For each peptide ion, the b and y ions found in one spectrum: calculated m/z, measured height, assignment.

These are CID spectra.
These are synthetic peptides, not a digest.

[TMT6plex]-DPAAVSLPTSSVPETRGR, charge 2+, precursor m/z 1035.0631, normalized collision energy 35
345.197 (1) (b1)
489.289 (1) (y4)
715.385 (1) (y6)
862.968 (100) (y17^2+)
883.509 (1) (b7)
1186.617 (2) (y11)

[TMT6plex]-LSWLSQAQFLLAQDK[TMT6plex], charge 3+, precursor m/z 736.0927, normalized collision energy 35
310.184 (13) (y3^2+)
343.254 (14) (b1)
345.703 (1) (y4^2+)
376.276 (100) (y1)
402.245 (3) (y5^2+)
430.286 (3) (b2)
458.787 (6) (y6^2+)
491.303 (54) (y2)
532.321 (3) (y7^2+)
596.350 (1) (y8^2+)
616.366 (14) (b3)
619.361 (74) (y3)
631.869 (3) (y9^2+)
690.398 (62) (y4)
695.898 (4) (y10^2+)
729.450 (3) (b4)
795.956 (36) (y12^2+)
803.482 (25) (y5)
816.482 (4) (b5)
916.567 (19) (y6)
932.512 (4) (y14^2+)
944.540 (6) (b6)
1015.577 (7) (b7)
1063.635 (3) (y7)
1143.636 (7) (b8)
1290.704 (6) (b9)
1403.788 (6) (b10)

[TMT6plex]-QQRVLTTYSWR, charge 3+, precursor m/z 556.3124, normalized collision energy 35
175.119 (17) (y1)
321.698 (36) (b3^2+)
356.674 (1) (y5^2+)
358.229 (17) (b1)
361.198 (3) (y2)
371.232 (6) (b4^2+)
407.198 (1) (y6^2+)
427.774 (9) (b5^2+)
448.230 (11) (y3)
463.740 (13) (y7^2+)
478.298 (10) (b6^2+)
486.287 (10) (b2)
513.274 (11) (y8^2+)
528.822 (30) (b7^2+)
591.325 (6) (y9^2+)
610.353 (34) (b8^2+)
611.294 (27) (y4)
642.388 (1) (b3)
653.869 (100) (b9^2+)
655.354 (26) (y10^2+)
712.341 (31) (y5)
741.457 (9) (b4)
746.909 (51) (b10^2+)
813.389 (40) (y6)
926.473 (19) (y7)
955.589 (4) (b6)
1025.542 (14) (y8)
1306.732 (4) (b9)

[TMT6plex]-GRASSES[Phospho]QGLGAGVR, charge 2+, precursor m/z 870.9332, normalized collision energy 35
274.187 (1) (y2)
287.192 (2) (b1)
331.209 (2) (y3)
402.246 (6) (y4)
443.293 (6) (b2)
459.267 (7) (y5)
462.719 (5) (y9^2+)
492.721 (2) (b7^2+)
514.330 (5) (b3)
527.240 (3) (y10^2+)
556.750 (2) (b8^2+)
570.756 (4) (y11^2+)
572.352 (5) (y6)
585.261 (3) (b9^2+)
601.362 (3) (b4)
614.272 (6) (y12^2+)
629.373 (8) (y7)
641.803 (8) (b10^2+)
649.790 (3) (y13^2+)
670.314 (8) (b11^2+)
688.394 (7) (b5)
705.832 (5) (b12^2+)
727.841 (7) (y14^2+)
734.343 (10) (b13^2+)
757.432 (26) (y8)
783.877 (11) (b14^2+)
817.437 (100) (b6)
924.430 (14) (y9)
984.435 (6) (b7)
1053.472 (3) (y10)
1112.494 (3) (b8)
1140.505 (4) (y11)
1169.515 (4) (b9)
1227.536 (5) (y12)
1282.599 (6) (b10)
1298.574 (4) (y13)
1339.620 (3) (b11)
1410.658 (2) (b12)
1454.675 (2) (y14)
1467.679 (1) (b13)
1566.747 (7) (b14)

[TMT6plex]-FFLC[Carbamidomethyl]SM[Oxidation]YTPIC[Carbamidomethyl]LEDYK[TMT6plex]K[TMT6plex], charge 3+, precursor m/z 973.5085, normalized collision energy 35
376.276 (33) (y1)
377.239 (17) (b1)
448.802 (100) (y3^2+)
524.307 (17) (b2)
637.391 (33) (b3)
707.394 (17) (y7^2+)
733.534 (17) (y2)
812.463 (83) (y9^2+)
862.987 (17) (y10^2+)
896.597 (33) (y3)
1061.552 (33) (y13^2+)
1141.567 (33) (y14^2+)
1198.109 (33) (y15^2+)
1271.643 (50) (y16^2+)
1295.600 (33) (b8)
1623.918 (17) (y9)

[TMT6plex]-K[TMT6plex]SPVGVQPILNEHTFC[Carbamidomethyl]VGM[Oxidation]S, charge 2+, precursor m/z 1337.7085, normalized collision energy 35
587.428 (25) (b1)
674.460 (25) (b2)
739.479 (10) (b10^2+)
796.500 (5) (b11^2+)
861.022 (15) (b12^2+)
870.581 (35) (b4)
902.921 (5) (y16^2+)
927.603 (15) (b5)
929.551 (25) (b13^2+)
952.456 (5) (y17^2+)
954.381 (15) (y8)
980.075 (30) (b14^2+)
1000.982 (5) (y18^2+)
1026.671 (50) (b6)
1044.498 (20) (y19^2+)
1053.609 (30) (b15^2+)
1133.625 (25) (b16^2+)
1154.730 (100) (b7)
1183.159 (95) (b17^2+)
1197.466 (10) (y10)
1211.669 (45) (b18^2+)
1251.782 (15) (b8)
1285.187 (60) (b19^2+)
1310.550 (15) (y11)
1364.867 (25) (b9)
1477.951 (30) (b10)
1520.687 (25) (y13)
1591.994 (20) (b11)
1721.036 (30) (b12)
1804.836 (15) (y16)
1858.095 (15) (b13)

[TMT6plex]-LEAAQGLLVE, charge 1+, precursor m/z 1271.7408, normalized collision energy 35
472.297 (8) (b2)
543.334 (9) (b3)
614.371 (12) (b4)
742.430 (23) (b5)
799.451 (28) (b6)
912.535 (64) (b7)
1025.619 (91) (b8)
1124.688 (100) (b9)

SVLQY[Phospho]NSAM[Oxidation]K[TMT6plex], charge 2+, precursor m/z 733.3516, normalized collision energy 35
300.192 (2) (b3)
376.276 (23) (y1)
428.250 (3) (b4)
523.311 (17) (y2)
583.759 (25) (y7^2+)
594.348 (15) (y3)
640.301 (100) (y8^2+)
671.280 (19) (b5)
681.380 (18) (y4)
689.836 (6) (y9^2+)
785.323 (5) (b6)
795.423 (33) (y5)
872.355 (5) (b7)
943.392 (4) (b8)
1038.453 (28) (y6)
1090.427 (7) (b9)
1166.511 (3) (y7)

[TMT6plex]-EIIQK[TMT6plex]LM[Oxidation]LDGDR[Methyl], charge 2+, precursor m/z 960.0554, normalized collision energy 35
359.213 (8) (b1)
361.183 (100) (y3)
472.297 (6) (b2)
476.210 (6) (y4)
585.381 (19) (b3)
589.294 (8) (y5)
592.394 (9) (b6^2+)
603.839 (5) (y8^2+)
665.912 (3) (b7^2+)
667.869 (1) (y9^2+)
713.440 (18) (b4)
722.454 (2) (b8^2+)
724.411 (1) (y10^2+)
736.329 (9) (y6)
779.968 (13) (b9^2+)
780.953 (18) (y11^2+)
808.478 (3) (b10^2+)
849.413 (14) (y7)
865.992 (38) (b11^2+)
1070.697 (16) (b5)
1183.781 (11) (b6)
1206.671 (10) (y8)
1330.817 (8) (b7)
1334.730 (2) (y9)
1443.901 (3) (b8)
1558.928 (79) (b9)
1560.898 (4) (y11)
1730.976 (37) (b11)

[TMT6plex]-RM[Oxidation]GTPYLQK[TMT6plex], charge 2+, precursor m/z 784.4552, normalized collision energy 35
376.276 (93) (y1)
386.271 (43) (b1)
394.718 (7) (b5^2+)
476.250 (7) (b6^2+)
504.334 (40) (y2)
518.305 (7) (y7^2+)
533.307 (3) (b2)
590.328 (7) (b3)
591.823 (10) (y8^2+)
596.821 (13) (b8^2+)
617.418 (43) (y3)
691.376 (47) (b4)
877.534 (100) (y5)
951.492 (7) (b6)
978.582 (13) (y6)
1035.604 (23) (y7)
1064.576 (20) (b7)
1182.639 (27) (y8)
1192.635 (33) (b8)

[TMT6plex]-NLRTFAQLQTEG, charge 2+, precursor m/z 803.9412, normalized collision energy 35
344.213 (6) (b1)
434.188 (2) (y4)
457.297 (2) (b2)
530.809 (25) (b7^2+)
587.351 (19) (b8^2+)
613.398 (4) (b3)
651.380 (92) (b9^2+)
701.904 (47) (b10^2+)
746.368 (2) (y7)
766.425 (100) (b11^2+)
861.514 (6) (b5)
932.552 (9) (b6)
1060.610 (17) (b7)
1150.585 (2) (y10)
1173.694 (17) (b8)
1263.669 (4) (y11)
1301.753 (9) (b9)